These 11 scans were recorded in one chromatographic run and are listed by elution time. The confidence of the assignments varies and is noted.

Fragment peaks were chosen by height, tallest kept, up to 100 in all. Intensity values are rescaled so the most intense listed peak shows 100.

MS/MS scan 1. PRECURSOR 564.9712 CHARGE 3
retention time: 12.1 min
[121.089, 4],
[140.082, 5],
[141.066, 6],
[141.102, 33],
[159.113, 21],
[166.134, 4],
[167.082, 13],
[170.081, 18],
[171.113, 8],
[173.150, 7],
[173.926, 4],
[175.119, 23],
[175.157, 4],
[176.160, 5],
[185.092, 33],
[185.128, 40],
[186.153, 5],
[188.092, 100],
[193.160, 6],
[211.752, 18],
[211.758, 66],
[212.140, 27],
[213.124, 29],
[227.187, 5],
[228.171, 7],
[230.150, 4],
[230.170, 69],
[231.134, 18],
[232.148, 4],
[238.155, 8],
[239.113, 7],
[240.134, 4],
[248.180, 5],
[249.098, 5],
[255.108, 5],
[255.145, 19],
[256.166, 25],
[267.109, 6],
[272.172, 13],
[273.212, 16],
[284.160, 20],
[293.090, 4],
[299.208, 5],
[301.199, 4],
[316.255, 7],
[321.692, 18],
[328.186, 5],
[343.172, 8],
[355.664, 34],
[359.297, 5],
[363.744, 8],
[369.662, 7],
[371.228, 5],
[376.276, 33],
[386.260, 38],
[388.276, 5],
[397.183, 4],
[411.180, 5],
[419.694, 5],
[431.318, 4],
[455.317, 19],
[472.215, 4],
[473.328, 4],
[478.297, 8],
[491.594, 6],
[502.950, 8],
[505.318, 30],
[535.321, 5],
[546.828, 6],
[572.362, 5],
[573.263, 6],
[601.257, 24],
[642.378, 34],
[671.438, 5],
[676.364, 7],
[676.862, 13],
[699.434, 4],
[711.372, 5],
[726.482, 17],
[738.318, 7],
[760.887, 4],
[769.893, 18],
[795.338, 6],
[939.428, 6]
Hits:
* ADREEHTQPK[+229.1629]PR, probability 0.85
Order taken from the database: A1-D2, T7-Q8, P9-K10
Ions assigned: 175.119 y(1), 230.170 whole tag, 255.145 y(2)-NH3, 272.172 y(2), 343.172 b(3), 363.744 y(4) 2+, 369.662 b(6) 2+, 411.180 b(7)-H2O 2+, 472.215 b(4), 478.297 y(6) 2+, 502.950 y(10) 3+, 546.828 y(7) 2+, 573.263 a(5), 601.257 b(5), 711.372 b(10) 2+, 726.482 y(4), 738.318 b(6)

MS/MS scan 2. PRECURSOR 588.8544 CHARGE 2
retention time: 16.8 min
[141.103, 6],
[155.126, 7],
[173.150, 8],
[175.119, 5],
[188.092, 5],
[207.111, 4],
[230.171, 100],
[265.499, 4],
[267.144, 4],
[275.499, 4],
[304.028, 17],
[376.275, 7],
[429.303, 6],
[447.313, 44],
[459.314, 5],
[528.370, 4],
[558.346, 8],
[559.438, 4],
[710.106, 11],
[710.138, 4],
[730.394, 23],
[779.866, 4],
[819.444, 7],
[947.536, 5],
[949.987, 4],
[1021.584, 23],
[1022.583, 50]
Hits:
* K[+229.1629]AEGDAK[+229.1629], probability 0.65
* [+229.1629]-KAEGDAK[+229.1629], probability 0.20
Ions assigned for the first candidate: 230.171 whole tag, 376.275 y(1), 429.303 b(2), 447.313 y(2), 558.346 b(3), 730.394 b(5), 819.444 y(6)

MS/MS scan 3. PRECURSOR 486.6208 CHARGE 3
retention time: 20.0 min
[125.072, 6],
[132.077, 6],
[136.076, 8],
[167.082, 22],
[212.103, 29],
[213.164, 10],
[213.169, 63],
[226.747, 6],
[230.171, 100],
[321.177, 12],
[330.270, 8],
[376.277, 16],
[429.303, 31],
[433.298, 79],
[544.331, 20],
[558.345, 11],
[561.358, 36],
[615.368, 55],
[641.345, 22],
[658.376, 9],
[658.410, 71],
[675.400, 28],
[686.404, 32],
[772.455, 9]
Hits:
* K[+229.1629]AEGAPNQGK[+229.1629], probability 0.60
* [+229.1629]-KAEGAPNQGK[+229.1629], probability 0.35
Ions assigned for the first candidate: 212.103 int(PN), 230.171 whole tag, 330.270 a(1), 376.277 y(1), 429.303 b(2), 433.298 y(2), 544.331 y(3)-NH3, 558.345 b(3), 561.358 y(3), 615.368 b(4), 658.376 y(4)-NH3, 658.410 a(5), 675.400 y(4), 686.404 b(5), 772.455 y(5)

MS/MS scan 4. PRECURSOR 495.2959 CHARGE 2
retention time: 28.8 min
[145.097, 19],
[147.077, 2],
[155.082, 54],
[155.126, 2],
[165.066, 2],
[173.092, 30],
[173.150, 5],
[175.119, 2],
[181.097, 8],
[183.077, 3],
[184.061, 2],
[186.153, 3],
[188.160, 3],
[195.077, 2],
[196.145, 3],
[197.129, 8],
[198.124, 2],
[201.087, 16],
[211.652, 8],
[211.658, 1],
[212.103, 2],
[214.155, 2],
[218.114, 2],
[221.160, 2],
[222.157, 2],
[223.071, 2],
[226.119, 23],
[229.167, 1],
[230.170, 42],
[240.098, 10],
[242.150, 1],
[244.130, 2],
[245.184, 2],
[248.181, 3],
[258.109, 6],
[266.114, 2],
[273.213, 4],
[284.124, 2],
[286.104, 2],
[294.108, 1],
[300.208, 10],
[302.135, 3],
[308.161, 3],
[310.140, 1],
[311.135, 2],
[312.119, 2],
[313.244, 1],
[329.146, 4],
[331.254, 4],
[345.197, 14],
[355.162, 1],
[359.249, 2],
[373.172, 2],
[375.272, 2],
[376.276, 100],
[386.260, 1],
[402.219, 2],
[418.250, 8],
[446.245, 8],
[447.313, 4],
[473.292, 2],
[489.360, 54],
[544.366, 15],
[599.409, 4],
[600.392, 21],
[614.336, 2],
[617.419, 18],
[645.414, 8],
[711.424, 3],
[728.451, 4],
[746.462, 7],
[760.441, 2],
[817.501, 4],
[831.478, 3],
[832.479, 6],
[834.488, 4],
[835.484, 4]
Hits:
* ATAEQLK[+229.1629], probability 0.98
Order taken from the database: A1-T2
Ions assigned: 145.097 a(2), 155.082 b(2)-H2O, 173.092 b(2), 183.077 int(AE-H2O), 201.087 int(AE), 214.155 int(QL-CO), 226.119 b(3)-H2O, 230.170 whole tag, 240.098 int(EQ-H2O), 242.150 int(QL), 244.130 b(3), 258.109 int(EQ), 284.124 int(TAE-H2O), 302.135 int(TAE), 311.135 int(AEQ-H2O), 329.146 int(AEQ), 355.162 b(4)-H2O, 359.249 y(1)-NH3, 373.172 b(4), 376.276 y(1), 489.360 y(2), 599.409 y(3)-H2O, 600.392 y(3)-NH3, 617.419 y(3), 728.451 y(4)-H2O, 746.462 y(4), 817.501 y(5)

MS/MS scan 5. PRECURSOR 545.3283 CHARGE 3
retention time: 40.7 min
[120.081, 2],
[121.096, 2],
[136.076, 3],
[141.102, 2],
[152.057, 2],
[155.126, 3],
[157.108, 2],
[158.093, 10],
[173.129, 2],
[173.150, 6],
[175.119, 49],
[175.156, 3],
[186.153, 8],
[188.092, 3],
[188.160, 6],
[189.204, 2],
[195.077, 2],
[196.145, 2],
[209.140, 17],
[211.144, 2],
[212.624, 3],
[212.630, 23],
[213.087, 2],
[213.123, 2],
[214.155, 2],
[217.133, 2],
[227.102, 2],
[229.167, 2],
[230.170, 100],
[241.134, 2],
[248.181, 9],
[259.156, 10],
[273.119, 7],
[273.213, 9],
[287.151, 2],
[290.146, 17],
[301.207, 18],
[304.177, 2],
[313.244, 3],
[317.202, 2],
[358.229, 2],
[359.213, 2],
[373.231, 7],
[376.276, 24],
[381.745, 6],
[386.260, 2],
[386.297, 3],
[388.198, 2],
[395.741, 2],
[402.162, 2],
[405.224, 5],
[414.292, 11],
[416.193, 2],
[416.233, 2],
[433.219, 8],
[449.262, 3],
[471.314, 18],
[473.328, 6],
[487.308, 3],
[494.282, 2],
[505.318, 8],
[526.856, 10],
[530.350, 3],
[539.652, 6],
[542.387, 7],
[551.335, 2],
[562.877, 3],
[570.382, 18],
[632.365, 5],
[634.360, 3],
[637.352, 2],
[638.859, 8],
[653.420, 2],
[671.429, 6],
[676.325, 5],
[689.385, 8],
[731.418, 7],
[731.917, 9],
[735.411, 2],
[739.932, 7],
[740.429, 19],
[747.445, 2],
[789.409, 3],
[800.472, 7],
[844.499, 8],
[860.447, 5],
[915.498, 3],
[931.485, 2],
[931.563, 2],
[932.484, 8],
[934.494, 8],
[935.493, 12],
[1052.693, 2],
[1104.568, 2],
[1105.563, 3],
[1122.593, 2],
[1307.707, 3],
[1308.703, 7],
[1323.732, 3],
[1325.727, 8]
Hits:
* RFEK[+229.1629]PLEEK[+229.1629], probability 0.90
Order taken from the database: R1-F2
Ions assigned: 120.081 imm F, 230.170 whole tag, 287.151 b(2)-NH3, 304.177 b(2), 376.276 y(1), 395.741 b(4) 2+, 405.224 a(3), 416.193 b(3)-NH3, 433.219 b(3), 487.308 y(2)-H2O, 505.318 y(2), 539.652 parent-NH3 3+, 634.360 y(3), 747.445 y(4), 844.499 y(5)

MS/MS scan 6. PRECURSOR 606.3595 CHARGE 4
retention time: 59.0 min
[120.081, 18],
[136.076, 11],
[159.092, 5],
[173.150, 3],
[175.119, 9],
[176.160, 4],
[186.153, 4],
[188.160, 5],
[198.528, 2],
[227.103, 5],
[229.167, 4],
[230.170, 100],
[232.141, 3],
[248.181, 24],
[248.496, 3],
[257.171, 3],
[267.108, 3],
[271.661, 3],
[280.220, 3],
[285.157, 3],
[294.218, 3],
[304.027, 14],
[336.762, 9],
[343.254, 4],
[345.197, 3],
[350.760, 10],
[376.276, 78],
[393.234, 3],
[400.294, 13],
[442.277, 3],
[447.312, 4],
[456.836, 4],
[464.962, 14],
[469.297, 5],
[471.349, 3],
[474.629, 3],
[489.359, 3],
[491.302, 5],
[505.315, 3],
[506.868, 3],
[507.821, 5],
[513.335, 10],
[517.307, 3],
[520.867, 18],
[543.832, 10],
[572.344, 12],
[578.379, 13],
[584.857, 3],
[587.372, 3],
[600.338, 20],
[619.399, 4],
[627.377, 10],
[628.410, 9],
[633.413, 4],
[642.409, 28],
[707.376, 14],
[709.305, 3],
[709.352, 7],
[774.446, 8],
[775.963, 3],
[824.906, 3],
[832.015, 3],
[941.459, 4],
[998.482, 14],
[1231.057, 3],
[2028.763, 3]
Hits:
* [+229.1629]-K[+229.1629]LVLQN[+0.9840]GAHEVFNHK[+229.1629], probability 0.99
Order taken from the database: G7-A8, H9-E10
Ions assigned: 120.081 imm F, 230.170 whole tag, 257.171 y(2) 2+, 294.218 b(1) 2+, 350.760 b(2) 2+, 376.276 y(1), 400.294 b(3) 2+, 456.836 b(4) 2+, 513.335 y(2), 517.307 b(10) 3+, 520.867 b(5) 2+, 578.379 b(6) 2+, 627.377 y(3), 642.409 b(8) 2+, 774.446 y(4)

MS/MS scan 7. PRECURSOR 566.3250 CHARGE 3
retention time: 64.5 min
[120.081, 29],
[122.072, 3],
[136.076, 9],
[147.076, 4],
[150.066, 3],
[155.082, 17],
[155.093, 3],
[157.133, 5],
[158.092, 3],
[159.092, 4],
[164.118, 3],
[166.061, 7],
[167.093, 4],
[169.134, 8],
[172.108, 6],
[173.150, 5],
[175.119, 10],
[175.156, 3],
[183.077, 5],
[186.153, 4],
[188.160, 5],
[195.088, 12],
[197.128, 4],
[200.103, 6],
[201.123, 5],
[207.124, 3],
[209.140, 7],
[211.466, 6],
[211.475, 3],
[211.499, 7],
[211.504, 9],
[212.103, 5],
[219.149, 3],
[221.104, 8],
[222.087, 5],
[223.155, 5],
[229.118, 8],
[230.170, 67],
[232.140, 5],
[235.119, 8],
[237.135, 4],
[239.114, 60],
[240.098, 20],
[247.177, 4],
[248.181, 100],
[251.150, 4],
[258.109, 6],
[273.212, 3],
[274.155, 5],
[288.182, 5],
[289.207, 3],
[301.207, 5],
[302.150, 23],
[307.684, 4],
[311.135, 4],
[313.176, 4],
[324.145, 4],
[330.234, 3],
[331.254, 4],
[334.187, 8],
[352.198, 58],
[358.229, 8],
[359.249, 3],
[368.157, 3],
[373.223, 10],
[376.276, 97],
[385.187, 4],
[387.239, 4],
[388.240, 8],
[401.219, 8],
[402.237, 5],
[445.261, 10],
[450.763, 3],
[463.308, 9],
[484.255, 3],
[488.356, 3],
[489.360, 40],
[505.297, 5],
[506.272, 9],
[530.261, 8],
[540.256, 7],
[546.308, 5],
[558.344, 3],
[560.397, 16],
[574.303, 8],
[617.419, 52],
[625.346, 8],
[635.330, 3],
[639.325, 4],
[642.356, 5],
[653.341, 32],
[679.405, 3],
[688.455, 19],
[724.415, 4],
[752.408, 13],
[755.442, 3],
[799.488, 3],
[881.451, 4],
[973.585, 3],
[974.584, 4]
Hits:
* THLPGFVEQAGALK[+229.1629], probability 0.99
Order taken from the database: T1-H2, P4-G5
Ions assigned: 120.081 imm F, 155.082 int(PG), 172.108 int(QA-CO), 200.103 int(QA), 201.123 int(VE-CO), 221.104 b(2)-H2O, 223.155 int(HL-CO), 229.118 int(VE), 230.170 whole tag, 239.114 b(2), 240.098 int(EQ-H2O), 251.150 int(HL), 258.109 int(EQ), 302.150 int(PGF), 334.187 b(3)-H2O, 352.198 b(3), 359.249 y(1)-NH3, 376.276 y(1), 401.219 int(PGFV), 489.360 y(2), 506.272 b(5), 530.261 int(PGFVE), 560.397 y(3), 617.419 y(4), 625.346 a(6), 635.330 b(6)-H2O, 653.341 b(6), 688.455 y(5), 724.415 a(7), 752.408 b(7), 799.488 y(6)-NH3, 881.451 b(8)

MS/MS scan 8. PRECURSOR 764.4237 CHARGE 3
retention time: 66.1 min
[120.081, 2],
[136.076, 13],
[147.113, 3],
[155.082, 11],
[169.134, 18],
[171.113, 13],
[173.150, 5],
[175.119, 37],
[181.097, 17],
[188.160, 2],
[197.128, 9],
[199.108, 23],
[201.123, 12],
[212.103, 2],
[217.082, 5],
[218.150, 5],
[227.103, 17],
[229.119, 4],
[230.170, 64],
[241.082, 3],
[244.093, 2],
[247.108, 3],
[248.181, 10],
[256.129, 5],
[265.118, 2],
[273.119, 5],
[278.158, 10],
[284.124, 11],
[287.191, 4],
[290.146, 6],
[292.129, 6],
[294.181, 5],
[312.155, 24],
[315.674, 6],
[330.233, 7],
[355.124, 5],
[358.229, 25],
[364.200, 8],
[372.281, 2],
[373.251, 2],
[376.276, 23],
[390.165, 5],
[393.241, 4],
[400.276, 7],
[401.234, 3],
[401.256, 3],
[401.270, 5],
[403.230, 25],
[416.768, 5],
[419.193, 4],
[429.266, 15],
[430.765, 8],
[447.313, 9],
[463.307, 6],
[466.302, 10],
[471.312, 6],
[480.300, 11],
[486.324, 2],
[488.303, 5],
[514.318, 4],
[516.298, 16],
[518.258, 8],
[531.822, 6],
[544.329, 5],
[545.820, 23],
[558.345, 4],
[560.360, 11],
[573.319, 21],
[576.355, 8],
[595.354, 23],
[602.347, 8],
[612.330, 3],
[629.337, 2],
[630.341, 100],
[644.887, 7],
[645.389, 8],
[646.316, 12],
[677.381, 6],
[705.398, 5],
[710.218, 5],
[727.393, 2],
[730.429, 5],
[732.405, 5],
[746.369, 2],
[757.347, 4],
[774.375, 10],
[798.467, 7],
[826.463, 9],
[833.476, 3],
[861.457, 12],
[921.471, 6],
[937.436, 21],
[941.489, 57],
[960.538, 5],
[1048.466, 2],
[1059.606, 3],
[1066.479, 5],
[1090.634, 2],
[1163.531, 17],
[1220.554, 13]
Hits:
* K[+229.1629]GESVMVVPTLSEEEAK[+229.1629], probability 0.90
Order taken from the database: K1-E3, S4-V5, M6-V7, P9-L11, S12-E13
Ions assigned: 230.170 whole tag, 376.276 y(1), 447.313 y(2), 544.329 b(3), 558.345 y(3)-H2O, 576.355 y(3), 677.381 b(11)-NH3 2+, 705.398 y(4), 730.429 b(5), 921.471 y(6), 960.538 b(7), 1059.606 b(8)

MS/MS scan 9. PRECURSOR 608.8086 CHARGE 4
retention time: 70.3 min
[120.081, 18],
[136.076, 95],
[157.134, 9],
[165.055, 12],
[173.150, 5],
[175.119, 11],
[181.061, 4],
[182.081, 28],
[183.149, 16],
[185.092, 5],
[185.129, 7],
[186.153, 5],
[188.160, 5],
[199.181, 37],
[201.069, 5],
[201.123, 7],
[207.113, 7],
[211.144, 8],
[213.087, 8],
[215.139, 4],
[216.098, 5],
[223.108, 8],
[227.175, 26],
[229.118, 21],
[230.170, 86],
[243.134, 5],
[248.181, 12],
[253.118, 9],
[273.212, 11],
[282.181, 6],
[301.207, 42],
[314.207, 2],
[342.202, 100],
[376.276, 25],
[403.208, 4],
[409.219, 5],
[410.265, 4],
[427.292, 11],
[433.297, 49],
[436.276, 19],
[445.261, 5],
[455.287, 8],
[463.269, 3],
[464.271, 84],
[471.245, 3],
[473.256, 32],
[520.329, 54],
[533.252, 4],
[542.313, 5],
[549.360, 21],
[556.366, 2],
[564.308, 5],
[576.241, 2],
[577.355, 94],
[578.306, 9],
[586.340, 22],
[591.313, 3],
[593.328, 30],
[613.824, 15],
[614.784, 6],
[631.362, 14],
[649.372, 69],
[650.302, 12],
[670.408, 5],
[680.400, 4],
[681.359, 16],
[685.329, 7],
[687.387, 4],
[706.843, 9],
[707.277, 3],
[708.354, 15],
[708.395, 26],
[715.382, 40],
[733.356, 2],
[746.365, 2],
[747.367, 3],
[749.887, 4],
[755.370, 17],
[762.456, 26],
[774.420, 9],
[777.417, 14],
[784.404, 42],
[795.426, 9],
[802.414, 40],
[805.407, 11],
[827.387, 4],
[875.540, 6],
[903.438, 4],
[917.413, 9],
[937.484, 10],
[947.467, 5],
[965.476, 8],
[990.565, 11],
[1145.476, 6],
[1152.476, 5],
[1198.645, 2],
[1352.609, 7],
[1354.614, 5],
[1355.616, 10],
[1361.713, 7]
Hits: unknown

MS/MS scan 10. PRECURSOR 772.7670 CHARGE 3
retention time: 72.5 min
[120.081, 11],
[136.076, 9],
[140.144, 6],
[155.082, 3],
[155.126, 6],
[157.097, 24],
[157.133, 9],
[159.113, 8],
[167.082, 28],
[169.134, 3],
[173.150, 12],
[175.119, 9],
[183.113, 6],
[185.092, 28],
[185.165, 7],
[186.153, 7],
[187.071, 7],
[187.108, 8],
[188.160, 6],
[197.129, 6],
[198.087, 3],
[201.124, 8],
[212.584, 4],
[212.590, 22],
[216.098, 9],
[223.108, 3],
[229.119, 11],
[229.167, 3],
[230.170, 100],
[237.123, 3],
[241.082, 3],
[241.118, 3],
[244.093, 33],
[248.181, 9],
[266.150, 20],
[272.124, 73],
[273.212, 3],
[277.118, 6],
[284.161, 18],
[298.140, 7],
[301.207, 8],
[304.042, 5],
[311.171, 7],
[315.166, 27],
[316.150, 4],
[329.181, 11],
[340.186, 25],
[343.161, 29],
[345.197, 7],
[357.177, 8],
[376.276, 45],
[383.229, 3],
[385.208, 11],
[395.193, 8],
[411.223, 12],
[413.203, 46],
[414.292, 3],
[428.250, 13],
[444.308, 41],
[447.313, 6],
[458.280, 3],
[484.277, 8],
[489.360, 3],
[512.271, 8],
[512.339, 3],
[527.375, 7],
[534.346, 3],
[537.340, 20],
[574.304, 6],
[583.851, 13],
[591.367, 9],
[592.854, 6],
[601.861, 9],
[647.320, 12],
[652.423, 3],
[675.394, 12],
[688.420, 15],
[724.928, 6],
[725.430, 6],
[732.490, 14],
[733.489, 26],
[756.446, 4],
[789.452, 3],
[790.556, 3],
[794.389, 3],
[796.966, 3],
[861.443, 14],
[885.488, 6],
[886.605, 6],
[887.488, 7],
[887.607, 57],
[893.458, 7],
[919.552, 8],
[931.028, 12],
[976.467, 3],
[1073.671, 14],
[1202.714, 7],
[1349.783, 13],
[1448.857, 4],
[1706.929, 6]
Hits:
* VGDAIPSVEVFEGEPGK[+229.1629]K[+229.1629], probability 0.99
Order taken from the database: V1-G2, P6-V8, G13-E14, G16-K17
Ions assigned: 120.081 imm F, 157.097 b(2), 230.170 whole tag, 244.093 int(GDA), 266.150 int(PSV-H2O), 272.124 b(3), 284.161 int(PSV), 298.140 int(SVE-H2O), 315.166 a(4), 316.150 int(SVE), 343.161 b(4), 357.177 int(GDAI), 376.276 y(1), 413.203 int(PSVE), 444.308 y(4) 2+, 512.271 int(PSVEV), 512.339 int(PGK[+229.1629]), 537.340 y(6) 2+, 592.854 y(7)-H2O 2+, 601.861 y(7) 2+, 675.394 y(8) 2+, 724.928 y(9) 2+, 725.430 y(9) 2+ iso1, 789.452 y(10) 2+, 790.556 y(3), 887.607 y(4), 931.028 y(13) 2+, 1073.671 y(6), 1202.714 y(7), 1349.783 y(8), 1448.857 y(9)

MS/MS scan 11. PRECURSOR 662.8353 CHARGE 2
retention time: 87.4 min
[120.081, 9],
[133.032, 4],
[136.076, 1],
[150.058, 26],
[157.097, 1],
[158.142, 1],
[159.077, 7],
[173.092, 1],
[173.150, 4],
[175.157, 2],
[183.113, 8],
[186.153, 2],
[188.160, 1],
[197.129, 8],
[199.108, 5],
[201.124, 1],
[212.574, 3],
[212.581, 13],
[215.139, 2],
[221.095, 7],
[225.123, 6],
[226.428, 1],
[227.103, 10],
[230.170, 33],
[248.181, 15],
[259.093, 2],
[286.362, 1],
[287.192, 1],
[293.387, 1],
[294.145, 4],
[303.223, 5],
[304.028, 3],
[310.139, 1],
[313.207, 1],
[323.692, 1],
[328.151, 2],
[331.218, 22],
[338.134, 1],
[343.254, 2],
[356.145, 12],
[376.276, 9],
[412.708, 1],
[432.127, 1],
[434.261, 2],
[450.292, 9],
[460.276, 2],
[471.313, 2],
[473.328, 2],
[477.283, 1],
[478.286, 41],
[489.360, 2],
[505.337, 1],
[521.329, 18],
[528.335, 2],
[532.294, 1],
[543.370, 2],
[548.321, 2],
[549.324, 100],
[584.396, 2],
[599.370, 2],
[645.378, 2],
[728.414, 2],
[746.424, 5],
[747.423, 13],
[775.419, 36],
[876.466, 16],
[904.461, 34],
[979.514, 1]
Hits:
* [+229.1629]-TFAPEEISAM, probability 0.99
Order taken from the database: P4-E5, I7-S8
Ions assigned: 120.081 imm F, 150.058 y(1), 159.077 int(SA), 183.113 int(IS-H2O), 199.108 int(PE-CO), 201.124 int(IS), 221.095 y(2), 227.103 int(PE), 230.170 whole tag, 259.093 int(EE), 303.223 a(1), 331.218 b(1), 338.134 int(PEE-H2O), 356.145 int(PEE), 450.292 a(2), 460.276 b(2)-H2O, 478.286 b(2), 521.329 a(3), 549.324 b(3), 747.423 a(5), 775.419 b(5), 876.466 a(6), 904.461 b(6)

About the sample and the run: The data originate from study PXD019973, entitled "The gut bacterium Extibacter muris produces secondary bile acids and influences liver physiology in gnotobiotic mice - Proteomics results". The sample analysed here came from Mus musculus. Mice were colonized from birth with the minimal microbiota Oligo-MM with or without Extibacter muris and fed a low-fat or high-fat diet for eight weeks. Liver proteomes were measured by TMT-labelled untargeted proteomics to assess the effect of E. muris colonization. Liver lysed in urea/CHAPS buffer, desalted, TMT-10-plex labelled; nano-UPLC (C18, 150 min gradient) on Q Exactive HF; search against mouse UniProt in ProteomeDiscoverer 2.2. Sample conditions: material: liver. Proteins were subjected to digestion with trypsin. Run on Q Exactive HF.